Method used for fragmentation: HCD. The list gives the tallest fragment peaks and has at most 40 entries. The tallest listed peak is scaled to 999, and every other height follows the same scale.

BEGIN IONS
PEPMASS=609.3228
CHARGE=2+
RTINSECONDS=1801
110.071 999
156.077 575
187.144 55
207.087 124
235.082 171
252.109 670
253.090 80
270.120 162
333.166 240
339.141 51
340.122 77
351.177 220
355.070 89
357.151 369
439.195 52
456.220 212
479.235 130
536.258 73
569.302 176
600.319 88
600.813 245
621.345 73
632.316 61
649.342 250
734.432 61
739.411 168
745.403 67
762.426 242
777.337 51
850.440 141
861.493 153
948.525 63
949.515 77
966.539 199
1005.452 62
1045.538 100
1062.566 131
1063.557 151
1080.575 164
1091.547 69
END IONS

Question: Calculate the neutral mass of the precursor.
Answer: Subtract 1.00728 from the m/z and multiply the result by 2: 1216.631 Da.

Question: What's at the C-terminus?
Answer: Histidine (H).

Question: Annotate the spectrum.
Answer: 110.071 (immonium H), 156.077 (y1), 235.082 (b2-17), 252.109 (b2), 253.090 (y2-17), 270.120 (y2), 333.166 (b3-18), 339.141 (y3-18), 340.122 (y3-17), 351.177 (b3), 357.151 (y3), 439.195 (y4-17), 456.220 (y4), 479.235 (b4), 536.258 (b5), 569.302 (y5), 600.319 (prec-18(2+)), 600.813 (prec-17(2+)), 621.345 (a6), 632.316 (b6-17), 649.342 (b6), 734.432 (a7), 739.411 (y7), 745.403 (b7-17), 762.426 (b7), 850.440 (y8-17), 861.493 (b8), 948.525 (b9), 949.515 (y9-17), 966.539 (y9), 1045.538 (b10-17), 1062.566 (b10), 1063.557 (y10-17), 1080.575 (y10)

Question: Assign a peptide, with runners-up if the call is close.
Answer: HNVQGIIVSNH, 99%